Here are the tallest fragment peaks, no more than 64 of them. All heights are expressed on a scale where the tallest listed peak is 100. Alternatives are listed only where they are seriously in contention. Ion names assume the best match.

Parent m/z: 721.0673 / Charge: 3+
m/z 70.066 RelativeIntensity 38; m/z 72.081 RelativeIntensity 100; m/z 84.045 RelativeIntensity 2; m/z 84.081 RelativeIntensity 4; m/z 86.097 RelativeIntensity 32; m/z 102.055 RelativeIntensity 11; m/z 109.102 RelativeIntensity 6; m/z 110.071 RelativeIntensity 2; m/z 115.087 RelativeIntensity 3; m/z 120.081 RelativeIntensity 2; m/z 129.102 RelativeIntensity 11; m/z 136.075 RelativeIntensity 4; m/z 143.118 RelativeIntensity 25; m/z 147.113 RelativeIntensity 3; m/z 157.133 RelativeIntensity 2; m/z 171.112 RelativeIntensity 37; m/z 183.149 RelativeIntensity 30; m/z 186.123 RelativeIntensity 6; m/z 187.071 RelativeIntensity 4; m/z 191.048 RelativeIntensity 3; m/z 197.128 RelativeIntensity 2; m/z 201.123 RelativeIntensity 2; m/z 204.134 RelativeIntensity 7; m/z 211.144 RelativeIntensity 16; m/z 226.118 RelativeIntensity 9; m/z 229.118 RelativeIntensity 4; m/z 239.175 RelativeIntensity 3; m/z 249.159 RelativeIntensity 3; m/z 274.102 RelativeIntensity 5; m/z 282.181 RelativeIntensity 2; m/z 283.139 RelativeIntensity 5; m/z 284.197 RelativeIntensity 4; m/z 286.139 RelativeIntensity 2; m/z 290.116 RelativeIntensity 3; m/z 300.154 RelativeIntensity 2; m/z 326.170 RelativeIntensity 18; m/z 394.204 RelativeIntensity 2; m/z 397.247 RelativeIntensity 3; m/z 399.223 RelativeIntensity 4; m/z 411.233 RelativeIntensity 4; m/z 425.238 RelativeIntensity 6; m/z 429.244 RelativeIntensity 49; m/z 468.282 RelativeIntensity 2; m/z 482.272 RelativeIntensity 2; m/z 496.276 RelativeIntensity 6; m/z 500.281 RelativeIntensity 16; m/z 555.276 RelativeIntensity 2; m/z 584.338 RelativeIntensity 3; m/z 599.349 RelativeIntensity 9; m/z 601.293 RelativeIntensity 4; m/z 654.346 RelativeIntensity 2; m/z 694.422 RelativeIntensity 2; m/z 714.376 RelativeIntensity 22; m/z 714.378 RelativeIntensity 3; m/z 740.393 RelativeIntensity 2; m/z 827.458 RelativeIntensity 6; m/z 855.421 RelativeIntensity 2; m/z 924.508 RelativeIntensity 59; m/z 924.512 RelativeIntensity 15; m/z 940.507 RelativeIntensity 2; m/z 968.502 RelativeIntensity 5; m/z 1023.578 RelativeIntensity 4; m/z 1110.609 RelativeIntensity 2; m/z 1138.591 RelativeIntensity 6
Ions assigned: y1 +K = 147.113, y2 +G = 204.134, y4 +PQ = 429.244, y5 +A = 500.281, y6 +V = 599.349, y7 +D = 714.378, y8 +L = 827.458, y9 +P = 924.512, y10 +V = 1023.578, b2 +VA = 171.112, b3 +L = 284.197, b4 +D = 399.223, b6 +GK = 584.338, y1-H2O = 129.102, y2-H2O = 186.123, y4-H2O = 411.233, b11-H2O²⁺ = 496.276, a2 = 143.118, int PL-CO = 183.149, int GE = 187.071, int VP = 197.128, int LD-CO = 201.123, int PL = 211.144, int PQ = 226.118, int LD = 229.118, int SGE = 274.102, int PLA = 282.181, int PQG = 283.139, int LDG = 286.139, int ALD = 300.154, int EVP = 326.170, int VPLD = 425.238, int PLASGE = 555.276, imm(P) = 70.066, imm(V) = 72.081, imm(E-H2O) = 84.045, imm(K-NH3) = 84.081, imm(L/I) = 86.097, imm(E) = 102.055
Best match: VALDGKPLASGEVPLDVAPQGK
How sure: very strong
Other possibilities: none
Modifications: none
Elemental formula: C96H161N25O31
Monoisotopic mass: 2160.1790 Da
Backbone bonds with an ion: 13 of 21
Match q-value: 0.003
From protein: Beta-galactosidase (lacZ, P00722)
Precursor neutral mass: 2160.180 Da
Peptide ends: one end was not made by the enzyme

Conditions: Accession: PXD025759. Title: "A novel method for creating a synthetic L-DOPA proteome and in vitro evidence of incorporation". Derived from Homo sapiens. The sample: strain: SH-SY5Y; material: cell lysate tryptic digest (pooled, untreated cells); treatment: tyrosinase conversion; dose: tyrosinase:peptide 2:1. The proteins were cleaved with trypsin. MS used: Q Exactive.